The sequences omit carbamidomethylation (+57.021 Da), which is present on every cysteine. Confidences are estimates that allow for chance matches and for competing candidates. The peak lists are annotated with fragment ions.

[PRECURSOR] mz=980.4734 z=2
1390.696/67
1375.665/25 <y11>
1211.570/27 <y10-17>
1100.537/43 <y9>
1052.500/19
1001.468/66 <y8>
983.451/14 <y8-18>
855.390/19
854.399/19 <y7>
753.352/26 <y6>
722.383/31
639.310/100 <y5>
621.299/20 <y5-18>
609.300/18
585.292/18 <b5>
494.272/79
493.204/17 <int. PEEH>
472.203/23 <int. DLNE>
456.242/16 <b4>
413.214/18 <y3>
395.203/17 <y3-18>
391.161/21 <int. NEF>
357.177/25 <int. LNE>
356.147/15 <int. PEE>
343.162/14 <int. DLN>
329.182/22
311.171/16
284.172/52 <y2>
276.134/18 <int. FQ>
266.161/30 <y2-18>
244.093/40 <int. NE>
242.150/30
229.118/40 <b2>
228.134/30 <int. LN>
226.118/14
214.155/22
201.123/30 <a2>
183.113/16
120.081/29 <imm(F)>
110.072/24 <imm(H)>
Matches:
#1 LDLNEFQVFTNPEEHK, 0.99
Mods: none
Error: -2.6 ppm
Matched intensity: 70%
Bond coverage: 10 of 15

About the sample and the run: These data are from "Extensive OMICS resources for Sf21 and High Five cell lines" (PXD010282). Species listed for the study: Spodoptera frugiperda and Trichoplusia ni. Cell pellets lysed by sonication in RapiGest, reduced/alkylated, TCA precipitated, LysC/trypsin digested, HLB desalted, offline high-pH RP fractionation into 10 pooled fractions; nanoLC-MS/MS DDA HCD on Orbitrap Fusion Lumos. Recorded for this sample: strain: Sf21; material: cells; extract: tryptic peptides, high pH reversed-phase prefractionated; method: MaxQuant Andromeda peak list, HCD FTMS. Cleaved with trypsin. Where isotope peaks gave a fragment's charge, it was converted to its singly charged m/z.